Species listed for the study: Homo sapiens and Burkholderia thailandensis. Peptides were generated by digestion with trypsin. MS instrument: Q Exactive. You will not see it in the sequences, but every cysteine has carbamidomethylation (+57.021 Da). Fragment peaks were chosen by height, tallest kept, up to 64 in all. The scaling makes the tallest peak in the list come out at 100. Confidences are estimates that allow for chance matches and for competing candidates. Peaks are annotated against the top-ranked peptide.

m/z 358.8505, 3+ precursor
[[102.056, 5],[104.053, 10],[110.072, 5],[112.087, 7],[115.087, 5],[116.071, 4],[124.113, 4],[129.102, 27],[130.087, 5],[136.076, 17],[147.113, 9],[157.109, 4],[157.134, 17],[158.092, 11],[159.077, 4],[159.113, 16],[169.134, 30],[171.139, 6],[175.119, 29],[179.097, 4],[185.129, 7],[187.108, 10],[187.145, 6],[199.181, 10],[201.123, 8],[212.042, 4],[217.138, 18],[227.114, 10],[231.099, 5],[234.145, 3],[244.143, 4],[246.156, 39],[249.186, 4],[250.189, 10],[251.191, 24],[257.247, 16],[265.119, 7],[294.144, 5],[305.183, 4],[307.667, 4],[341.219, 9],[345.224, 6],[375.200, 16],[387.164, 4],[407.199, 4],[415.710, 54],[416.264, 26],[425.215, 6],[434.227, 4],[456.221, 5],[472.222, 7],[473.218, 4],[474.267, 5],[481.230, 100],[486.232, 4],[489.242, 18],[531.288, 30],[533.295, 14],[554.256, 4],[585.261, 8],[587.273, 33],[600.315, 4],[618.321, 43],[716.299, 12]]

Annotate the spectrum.
175.12  y1
246.16  y2
375.20  y3
587.27  y5
294.14  y5 2+
415.71  y7 2+
481.23  y8 2+
157.11  y1-H2O
158.09  y1-NH3
179.10  y3-H2O 2+
407.20  y7-NH3 2+
217.14  a2
456.22  int(SRPD)
102.06  E immonium
104.05  M immonium
112.09  R-NH3 immonium

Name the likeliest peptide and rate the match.
IMSRPDEAR
Assignment confidence: almost certain, 99%

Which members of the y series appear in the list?
y1, y2, y3, y5, y7 and y8.

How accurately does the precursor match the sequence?
Calculated m/z 358.8502 implies an error of +0.8 ppm.

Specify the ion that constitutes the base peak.
m/z 481.230: y8 2+, the last 8 residues (MSRPDEAR), charge 2+.